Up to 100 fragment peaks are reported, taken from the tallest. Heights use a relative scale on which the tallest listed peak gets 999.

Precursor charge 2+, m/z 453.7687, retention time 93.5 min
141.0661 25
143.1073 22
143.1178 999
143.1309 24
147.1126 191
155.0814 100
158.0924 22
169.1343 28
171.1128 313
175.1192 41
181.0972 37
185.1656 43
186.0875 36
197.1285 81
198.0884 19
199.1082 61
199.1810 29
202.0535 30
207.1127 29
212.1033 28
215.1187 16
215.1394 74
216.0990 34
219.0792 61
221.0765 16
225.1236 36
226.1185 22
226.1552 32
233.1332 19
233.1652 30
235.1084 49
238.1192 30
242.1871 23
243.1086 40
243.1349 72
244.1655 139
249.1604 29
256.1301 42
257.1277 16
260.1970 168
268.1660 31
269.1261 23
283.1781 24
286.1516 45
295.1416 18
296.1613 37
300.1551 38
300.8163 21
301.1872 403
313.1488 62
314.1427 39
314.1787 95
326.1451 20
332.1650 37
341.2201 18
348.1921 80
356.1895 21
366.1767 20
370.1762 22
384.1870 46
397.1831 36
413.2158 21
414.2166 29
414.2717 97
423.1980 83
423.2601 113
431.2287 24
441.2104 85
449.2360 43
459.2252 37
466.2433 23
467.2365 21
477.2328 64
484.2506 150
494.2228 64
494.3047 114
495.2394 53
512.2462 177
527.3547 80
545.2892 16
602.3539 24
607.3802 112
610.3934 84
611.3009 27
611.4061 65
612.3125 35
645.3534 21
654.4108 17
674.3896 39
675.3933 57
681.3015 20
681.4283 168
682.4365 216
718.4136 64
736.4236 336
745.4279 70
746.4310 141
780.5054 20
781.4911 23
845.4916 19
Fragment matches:
y1+	147.1126
y2+	260.1970
y3+	423.2601
y5+	607.3802
y6+	736.4236
b2+	171.1128
b3+	300.1551
y2-H2O+	242.1871
y6-H2O+	718.4136
a2+	143.1178
internal LAY	348.1921
internal ELAY	477.2328
Peptide call: GIELAYLK, firm, 99%
Modifications: none | Molecular formula: C43H71N9O12 | Bond coverage: 5 of 7 | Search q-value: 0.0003 | Protein match: Deoxyguanosine kinase (Dguok, D3ZDE4) | Residues: 269-276 | Order taken from the database: G1-I2, L4-A5

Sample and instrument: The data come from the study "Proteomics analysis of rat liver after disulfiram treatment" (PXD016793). The sample was taken from Rattus norvegicus. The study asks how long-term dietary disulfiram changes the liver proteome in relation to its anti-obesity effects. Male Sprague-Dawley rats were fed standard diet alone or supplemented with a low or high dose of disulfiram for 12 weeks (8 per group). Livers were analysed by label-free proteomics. The sample: strain: Sprague-Dawley; material: liver; treatment: disulfiram; dose: 100 mg/kg body weight; medium: standard diet; time: 12 weeks. Enzyme used for proteolysis: trypsin. Instrument = Q Exactive; fragmentation = HCD.